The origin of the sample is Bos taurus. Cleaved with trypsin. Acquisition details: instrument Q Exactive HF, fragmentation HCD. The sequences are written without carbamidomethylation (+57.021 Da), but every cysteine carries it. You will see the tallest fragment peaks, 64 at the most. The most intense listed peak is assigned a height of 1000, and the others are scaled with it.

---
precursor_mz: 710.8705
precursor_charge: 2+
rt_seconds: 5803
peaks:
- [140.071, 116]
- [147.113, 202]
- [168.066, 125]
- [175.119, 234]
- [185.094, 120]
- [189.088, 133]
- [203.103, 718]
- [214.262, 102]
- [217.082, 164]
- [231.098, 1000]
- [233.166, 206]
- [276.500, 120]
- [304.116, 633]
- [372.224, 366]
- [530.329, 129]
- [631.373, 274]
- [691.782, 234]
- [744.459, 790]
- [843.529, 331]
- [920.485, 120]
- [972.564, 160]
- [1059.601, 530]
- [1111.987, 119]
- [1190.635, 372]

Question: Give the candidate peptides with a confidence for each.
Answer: {"TEMSEVLTEILR": "99%"}

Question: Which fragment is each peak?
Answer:
m/z 231.10: b2
m/z 744.46: y6
m/z 203.10: a2
m/z 1059.60: y9
m/z 1190.64: y10
m/z 843.53: y7
m/z 631.37: y5
m/z 175.12: y1
m/z 217.08: internal SE
m/z 972.56: y8
m/z 189.09: internal SE-CO
m/z 530.33: y4